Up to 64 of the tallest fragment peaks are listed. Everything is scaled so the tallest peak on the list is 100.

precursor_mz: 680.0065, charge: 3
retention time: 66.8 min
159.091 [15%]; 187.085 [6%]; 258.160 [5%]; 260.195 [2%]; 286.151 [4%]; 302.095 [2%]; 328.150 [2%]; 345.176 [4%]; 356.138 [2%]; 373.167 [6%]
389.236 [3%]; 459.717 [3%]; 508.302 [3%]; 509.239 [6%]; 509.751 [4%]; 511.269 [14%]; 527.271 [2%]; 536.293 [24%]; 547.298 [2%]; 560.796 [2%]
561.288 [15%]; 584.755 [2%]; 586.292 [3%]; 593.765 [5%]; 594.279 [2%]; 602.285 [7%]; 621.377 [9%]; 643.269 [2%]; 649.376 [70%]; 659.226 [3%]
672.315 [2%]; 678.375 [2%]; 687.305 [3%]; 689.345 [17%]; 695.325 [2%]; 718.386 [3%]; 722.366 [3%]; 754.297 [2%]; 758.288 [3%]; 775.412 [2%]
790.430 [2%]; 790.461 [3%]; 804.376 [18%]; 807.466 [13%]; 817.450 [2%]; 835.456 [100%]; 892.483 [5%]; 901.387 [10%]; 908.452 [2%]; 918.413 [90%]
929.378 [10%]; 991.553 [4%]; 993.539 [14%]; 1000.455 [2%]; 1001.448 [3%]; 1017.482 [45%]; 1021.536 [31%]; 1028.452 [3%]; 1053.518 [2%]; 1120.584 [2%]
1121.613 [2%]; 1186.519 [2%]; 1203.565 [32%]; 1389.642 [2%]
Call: RGPGPALWWVNDQGDEIK [99%]
Modifications: none
Elemental formula: C92H136N26O27
Theoretical neutral mass: 2037.0068 Da
Mass error: -4.5 ppm
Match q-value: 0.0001
Stretches of unproven order: R1-A6, G14-D15, I17-K18
Fragment ions: 835.456 [b8], 918.413 [y8], 649.376 [b7], 1017.482 [y9], 1203.565 [y10], 1021.536 [b9], 536.293 [b6], 804.376 [y7], 689.345 [y6], 159.091 [W immonium], 561.288 [y5], 511.269 [b9++], 993.539 [a9], 807.466 [a8], 901.387 [y8-NH3], 621.377 [a7], 602.285 [y10++], 509.239 [y9++], 373.167 [internal-WW], 593.765 [y10-NH3++], 345.176 [y6++], 508.302 [a6], 389.236 [y3], 1000.455 [y9-NH3], 1389.642 [y11], 672.315 [y6-NH3], 695.325 [y11++], 260.195 [y2], 302.095 [internal-GDE], 817.450 [b8-H2O]

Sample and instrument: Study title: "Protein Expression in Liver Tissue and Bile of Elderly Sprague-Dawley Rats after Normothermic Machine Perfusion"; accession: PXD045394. The sample originates from Rattus norvegicus. Recorded for this sample: strain: Sprague-Dawley; material: liver tissue. For digestion, trypsin was used. Instrument of acquisition: impact II.